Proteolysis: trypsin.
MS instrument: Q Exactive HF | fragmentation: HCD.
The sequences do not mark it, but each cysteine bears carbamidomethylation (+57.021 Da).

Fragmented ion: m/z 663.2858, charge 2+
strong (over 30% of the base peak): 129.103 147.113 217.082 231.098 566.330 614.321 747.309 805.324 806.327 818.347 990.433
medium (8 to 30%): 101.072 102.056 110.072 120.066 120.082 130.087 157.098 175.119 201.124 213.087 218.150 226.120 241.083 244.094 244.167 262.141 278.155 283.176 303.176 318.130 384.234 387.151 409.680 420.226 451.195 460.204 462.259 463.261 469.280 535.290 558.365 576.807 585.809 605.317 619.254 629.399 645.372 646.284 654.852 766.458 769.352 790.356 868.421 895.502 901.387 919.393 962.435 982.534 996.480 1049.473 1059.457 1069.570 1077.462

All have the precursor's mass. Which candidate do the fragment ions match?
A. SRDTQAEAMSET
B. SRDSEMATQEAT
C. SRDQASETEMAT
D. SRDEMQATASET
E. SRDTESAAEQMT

Final answer: D, SRDEMQATASET. How many b and y ions does each candidate match? 3 for A, 1 for B, 1 for C, 9 for D and 2 for E.

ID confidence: 0.99
Peak assignments:
  120.07 y1
  619.25 b5
  747.31 b6
  818.35 b7
  409.68 b7(2+)
  919.39 b8
  460.20 b8(2+)
  990.43 b9
  1077.46 b10
  102.06 y1-H2O
  231.10 y2-H2O
  318.13 y3-H2O
  901.39 b8-H2O
  451.20 b8-H2O(2+)
  1059.46 b10-H2O
  790.36 a7
  962.44 a9
  1049.47 a10
  101.07 imm(Q)